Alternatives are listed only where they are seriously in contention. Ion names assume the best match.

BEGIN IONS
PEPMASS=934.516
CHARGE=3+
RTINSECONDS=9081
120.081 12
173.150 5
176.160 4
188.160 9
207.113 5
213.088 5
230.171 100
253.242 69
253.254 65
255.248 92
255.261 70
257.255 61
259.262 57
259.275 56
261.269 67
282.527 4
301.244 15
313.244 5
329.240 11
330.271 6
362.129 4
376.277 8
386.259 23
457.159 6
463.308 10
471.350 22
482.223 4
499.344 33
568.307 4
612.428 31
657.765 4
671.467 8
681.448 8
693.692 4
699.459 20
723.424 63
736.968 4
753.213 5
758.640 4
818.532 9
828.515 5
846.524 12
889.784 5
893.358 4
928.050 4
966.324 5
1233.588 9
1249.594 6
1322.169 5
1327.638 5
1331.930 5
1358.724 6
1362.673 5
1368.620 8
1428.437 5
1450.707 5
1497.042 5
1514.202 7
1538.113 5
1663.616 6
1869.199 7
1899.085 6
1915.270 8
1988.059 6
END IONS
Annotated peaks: 120.08 [immonium F], 230.17 [cleaved tag], 301.24 [a1], 329.24 [b1], 376.28 [y1], 386.26 [b2], 457.16 [int. PDED], 463.31 [y2], 471.35 [a3], 499.34 [b3], 612.43 [b4], 671.47 [a5], 681.45 [b5-H2O], 699.46 [b5], 723.42 [y4], 818.53 [a6], 828.52 [b6-H2O], 846.52 [b6]
What it could be:
1. [TMT6plex]-VGLLSFPDEDGGFGTK[TMT6plex]PYSK[TMT6plex] (prob. 0.90)
Mods: a TMT 6/10/11-plex tag on the N-terminus, a TMT 6/10/11-plex tag on K16 and a TMT 6/10/11-plex tag on K20
Formula: C121[13C]12H204N25[15N]3O37
Calculated mass: 2800.5256 Da
Matched intensity: 35%
Taxon: Mytilus galloprovincialis
Precursor neutral mass: 2800.526 Da

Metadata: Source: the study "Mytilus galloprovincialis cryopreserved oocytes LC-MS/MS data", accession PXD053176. The sample was taken from Mytilus galloprovincialis. Sample details: material: oocytes; multiplexed conditions: seawater control, DMSO 1.5 M, ethylene glycol 1.5 M, each cryoprotectant with flash freezing or monitored slow freezing; fraction: 6. The proteins underwent trypsin digestion. Data were collected on LTQ Orbitrap Elite.